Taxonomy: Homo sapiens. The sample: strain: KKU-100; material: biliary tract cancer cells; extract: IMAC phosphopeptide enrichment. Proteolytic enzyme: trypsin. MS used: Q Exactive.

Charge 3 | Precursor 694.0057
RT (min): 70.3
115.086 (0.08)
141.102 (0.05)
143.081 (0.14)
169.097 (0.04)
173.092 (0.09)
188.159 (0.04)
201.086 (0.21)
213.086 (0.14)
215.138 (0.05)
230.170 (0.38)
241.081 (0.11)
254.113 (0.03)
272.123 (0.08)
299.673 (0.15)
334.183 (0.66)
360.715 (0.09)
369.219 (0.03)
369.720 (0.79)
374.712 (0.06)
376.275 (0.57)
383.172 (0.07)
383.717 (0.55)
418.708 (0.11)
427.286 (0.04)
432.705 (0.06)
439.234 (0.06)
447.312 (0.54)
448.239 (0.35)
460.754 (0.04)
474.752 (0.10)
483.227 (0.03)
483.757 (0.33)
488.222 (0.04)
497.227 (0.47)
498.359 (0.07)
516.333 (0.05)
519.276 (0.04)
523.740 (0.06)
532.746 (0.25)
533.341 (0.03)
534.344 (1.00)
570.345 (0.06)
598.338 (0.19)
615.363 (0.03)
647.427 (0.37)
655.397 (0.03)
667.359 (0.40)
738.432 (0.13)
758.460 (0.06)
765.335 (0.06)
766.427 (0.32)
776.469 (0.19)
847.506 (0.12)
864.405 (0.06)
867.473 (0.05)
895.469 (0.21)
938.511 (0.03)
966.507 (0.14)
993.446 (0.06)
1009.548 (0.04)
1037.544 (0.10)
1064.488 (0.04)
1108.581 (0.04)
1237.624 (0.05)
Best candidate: (ac)-S(ph)EK(tmt)S(ph)VEAAAELSAK(tmt), 99%
PTMs: acetylation on the N-terminus, phosphorylation on S1, a TMT 6/10/11-plex tag on K3, phosphorylation on S4 and a TMT 6/10/11-plex tag on K14
Molecular formula: C77[13C]8H146N18[15N]2O35P2
Calculated mass: 2078.9944 Da
Intensity explained: 50%
Backbone bonds with an ion: 6 of 13
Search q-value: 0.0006
Species: Homo sapiens
Observed mass: 2078.995 Da
Stretches of unproven order: S1-A8
What each peak is:
mz,ion
534.344,y3
376.275,y1
447.312,y2
497.227,b6-H3PO4++
230.170,whole tag
647.427,y4
532.746,b7-H3PO4++
201.086,int. EA
598.338,b3-H3PO4
776.469,y5
299.673,b3-H3PO4++
143.081,int. AA
847.506,y6
241.081,b2-H3PO4
173.092,int. EA-CO
115.086,int. AA-CO
272.123,int. EAA
383.172,b4-H3PO4++
765.335,b4-H3PO4
993.446,b6-H3PO4
758.460,y5-H2O
432.705,b5-H3PO4++
864.405,b5-H3PO4
516.333,y3-H2O
1064.488,b7-H3PO4
254.113,int. EAA-H2O